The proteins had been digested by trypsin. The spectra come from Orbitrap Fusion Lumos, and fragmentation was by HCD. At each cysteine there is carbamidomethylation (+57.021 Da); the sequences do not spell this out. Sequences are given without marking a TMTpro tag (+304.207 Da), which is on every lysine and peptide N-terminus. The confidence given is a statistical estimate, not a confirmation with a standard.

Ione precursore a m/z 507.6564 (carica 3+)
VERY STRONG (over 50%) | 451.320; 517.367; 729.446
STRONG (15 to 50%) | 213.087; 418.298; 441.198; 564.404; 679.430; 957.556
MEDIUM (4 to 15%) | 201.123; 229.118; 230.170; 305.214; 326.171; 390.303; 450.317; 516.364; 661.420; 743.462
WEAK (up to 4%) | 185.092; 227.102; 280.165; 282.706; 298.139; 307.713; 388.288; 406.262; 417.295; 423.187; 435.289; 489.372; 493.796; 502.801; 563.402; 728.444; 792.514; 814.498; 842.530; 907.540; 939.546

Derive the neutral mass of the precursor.
Using (m/z − 1.00728) × 3, the mass is 1519.947 Da.

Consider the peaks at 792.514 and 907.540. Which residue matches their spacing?
The gap is 115.026, which matches aspartate (D), residue mass 115.027.

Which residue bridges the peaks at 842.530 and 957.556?
A difference of 115.026 is observed; it matches aspartate (D), residue mass 115.027.

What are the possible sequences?
IVPDLDLK
Certainty: very high, 99%
Not ruled out: none in contention

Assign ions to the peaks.
185.09	internal-PD-CO
201.12	internal-DL-CO
213.09	internal-PD
229.12	internal-DL
282.71	y2^2+
305.21	whole tag
326.17	internal-PDL
390.30	a1
418.30	b1
441.20	internal-PDLD
451.32	y1
489.37	a2
493.80	y6-H2O^2+
502.80	y6^2+
517.37	b2
564.40	y2
661.42	y3-H2O
679.43	y3
729.45	b4
792.51	y4
842.53	b5
907.54	y5
939.55	b6-H2O
957.56	b6

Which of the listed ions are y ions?
y1, y2, y3, y4, y5 and y6.

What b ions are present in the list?
b1, b2, b4, b5 and b6.

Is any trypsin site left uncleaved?
Missed sites: 0.